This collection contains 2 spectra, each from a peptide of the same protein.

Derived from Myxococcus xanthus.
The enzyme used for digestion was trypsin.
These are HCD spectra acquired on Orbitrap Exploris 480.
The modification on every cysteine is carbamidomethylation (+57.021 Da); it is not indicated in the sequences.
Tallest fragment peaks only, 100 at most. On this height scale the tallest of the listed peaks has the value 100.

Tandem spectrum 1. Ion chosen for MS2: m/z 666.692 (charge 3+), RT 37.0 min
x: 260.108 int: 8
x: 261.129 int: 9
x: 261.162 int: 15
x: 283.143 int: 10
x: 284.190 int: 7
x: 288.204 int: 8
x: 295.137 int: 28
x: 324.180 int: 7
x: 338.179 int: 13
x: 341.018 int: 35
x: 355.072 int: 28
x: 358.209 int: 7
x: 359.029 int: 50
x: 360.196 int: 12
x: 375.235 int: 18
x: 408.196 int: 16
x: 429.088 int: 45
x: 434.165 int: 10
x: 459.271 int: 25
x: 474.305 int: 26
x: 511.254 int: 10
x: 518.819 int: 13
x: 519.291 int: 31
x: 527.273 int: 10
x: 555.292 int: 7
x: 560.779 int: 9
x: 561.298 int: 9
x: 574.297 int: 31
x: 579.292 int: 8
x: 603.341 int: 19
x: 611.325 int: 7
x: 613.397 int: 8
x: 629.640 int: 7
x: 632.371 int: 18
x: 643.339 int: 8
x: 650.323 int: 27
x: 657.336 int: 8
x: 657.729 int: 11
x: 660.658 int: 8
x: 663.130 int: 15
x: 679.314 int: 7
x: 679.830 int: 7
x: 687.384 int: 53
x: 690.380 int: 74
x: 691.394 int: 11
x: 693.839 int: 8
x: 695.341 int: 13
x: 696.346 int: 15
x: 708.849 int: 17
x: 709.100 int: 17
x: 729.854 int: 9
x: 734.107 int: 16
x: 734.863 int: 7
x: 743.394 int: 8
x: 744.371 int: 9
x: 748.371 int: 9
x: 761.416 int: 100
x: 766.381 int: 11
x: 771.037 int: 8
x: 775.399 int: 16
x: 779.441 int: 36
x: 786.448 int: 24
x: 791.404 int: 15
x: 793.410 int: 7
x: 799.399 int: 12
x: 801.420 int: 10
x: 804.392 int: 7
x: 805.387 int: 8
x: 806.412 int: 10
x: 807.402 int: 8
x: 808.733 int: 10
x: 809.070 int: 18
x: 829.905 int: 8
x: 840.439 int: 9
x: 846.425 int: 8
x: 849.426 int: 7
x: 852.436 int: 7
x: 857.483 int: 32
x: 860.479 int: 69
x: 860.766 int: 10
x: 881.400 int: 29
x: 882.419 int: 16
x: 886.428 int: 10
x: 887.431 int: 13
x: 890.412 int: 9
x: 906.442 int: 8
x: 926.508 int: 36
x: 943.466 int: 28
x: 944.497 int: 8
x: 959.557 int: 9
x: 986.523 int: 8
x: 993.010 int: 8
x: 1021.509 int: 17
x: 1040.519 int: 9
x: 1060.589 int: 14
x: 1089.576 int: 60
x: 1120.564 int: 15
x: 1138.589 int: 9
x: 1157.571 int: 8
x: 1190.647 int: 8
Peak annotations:
288.204,y2+ +IR
375.235,y3+ +S
474.305,y4+ +V
603.341,y5+ +E
690.380,y6+ +S
761.416,y7+ +A
860.479,y8+ +V
959.557,y9+ +V
1060.589,y10+ +T
261.162,b2+ +FL
696.346,b6+
1138.589,b10+
358.209,y3-NH3+
743.394,y7-H2O+
679.314,b6-NH3+
791.404,b7-H2O+
1021.509,b9-H2O+
1120.564,b10-H2O+
First choice: FLTGYNIETVVASEVSIR, firm, 99%

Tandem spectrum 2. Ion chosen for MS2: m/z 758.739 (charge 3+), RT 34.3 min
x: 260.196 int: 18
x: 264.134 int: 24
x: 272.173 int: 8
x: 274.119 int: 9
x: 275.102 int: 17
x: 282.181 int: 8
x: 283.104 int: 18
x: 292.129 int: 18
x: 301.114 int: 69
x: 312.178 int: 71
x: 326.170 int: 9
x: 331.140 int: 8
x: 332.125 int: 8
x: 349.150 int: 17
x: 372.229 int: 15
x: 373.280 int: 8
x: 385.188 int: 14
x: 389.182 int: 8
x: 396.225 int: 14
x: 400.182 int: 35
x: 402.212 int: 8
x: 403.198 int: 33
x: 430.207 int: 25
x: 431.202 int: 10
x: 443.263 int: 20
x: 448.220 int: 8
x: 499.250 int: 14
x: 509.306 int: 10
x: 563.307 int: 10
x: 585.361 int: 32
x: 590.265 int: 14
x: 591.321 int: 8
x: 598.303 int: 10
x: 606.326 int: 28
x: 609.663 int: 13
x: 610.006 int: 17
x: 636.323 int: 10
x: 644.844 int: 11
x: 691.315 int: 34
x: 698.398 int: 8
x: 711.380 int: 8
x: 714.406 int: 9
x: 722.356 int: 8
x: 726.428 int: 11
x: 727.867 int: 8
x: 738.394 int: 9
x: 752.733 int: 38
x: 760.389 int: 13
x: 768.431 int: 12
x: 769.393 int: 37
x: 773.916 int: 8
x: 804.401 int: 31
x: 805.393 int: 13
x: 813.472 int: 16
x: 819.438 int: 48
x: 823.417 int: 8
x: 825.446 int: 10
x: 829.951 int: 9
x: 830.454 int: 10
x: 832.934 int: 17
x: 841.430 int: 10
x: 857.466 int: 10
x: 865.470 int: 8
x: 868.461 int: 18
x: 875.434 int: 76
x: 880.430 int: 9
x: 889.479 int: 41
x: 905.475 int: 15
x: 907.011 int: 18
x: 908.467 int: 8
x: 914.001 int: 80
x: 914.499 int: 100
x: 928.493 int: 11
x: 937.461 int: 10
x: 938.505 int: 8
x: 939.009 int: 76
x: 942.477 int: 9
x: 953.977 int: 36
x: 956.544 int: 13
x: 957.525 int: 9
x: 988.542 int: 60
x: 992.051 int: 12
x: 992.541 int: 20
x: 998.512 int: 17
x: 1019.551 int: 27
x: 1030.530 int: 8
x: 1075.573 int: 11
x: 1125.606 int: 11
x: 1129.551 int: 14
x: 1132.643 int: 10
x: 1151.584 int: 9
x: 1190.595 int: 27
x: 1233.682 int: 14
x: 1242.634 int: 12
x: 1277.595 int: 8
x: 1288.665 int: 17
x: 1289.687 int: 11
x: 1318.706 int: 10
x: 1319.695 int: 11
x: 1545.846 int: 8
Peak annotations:
260.196,y2+ +IK
373.280,y3+ +I
585.361,y5+ +PD
714.406,y6+ +E
813.472,y7+ +V
928.493,y8+ +D
1075.573,y9+ +F
1190.595,y10+ +D
1318.706,y11+ +K
1545.846,y13+ +NL
829.951,y14++ +I
865.470,y15++ +A
914.001,y16++ +P
992.051,y18++ +GV
292.129,b2+ +QY
349.150,b3+ +G
448.220,b4+ +V
905.475,y16-NH3++
274.119,b2-H2O+
275.102,b2-NH3+
331.140,b3-H2O+
332.125,b3-NH3+
430.207,b4-H2O+
598.303,b6-H2O+
711.380,b7-H2O+
938.505,b9-H2O+
591.321,b11-H2O++
722.356,b13-H2O++
942.477,b17-H2O++
264.134,a2+
752.733,parent-H2O+++
282.181,PAI internal
326.170,VEP internal
396.225,PAIN internal
509.306,PAINL internal
830.454,y14++ iso1
914.499,y16++ iso1
First choice: QYGVPAINLKDFDVEPDIIK, firm, 99%
Probable second peptide in the scan: DGQVVIRPIM(ox)YIALTYDHR/3 at m/z 759.40, with b3+ 301.114, y2+ 312.178, b4+ 400.182, b5+ 499.250, y4+ 590.265, y5+ 691.315, y6+ 804.401, y7+ 875.434, b10+ 1125.606, y9+ 1151.584, b11+ 1288.665

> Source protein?
Type IV pilus assembly ATPase PilB (pilB, Q1D098).

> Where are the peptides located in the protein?
QYGVPAINLKDFDVEPDIIK (56-75), FLTGYNIETVVASEVSIR (115-132).

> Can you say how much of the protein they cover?
Of 566 residues, they cover 38 (7%).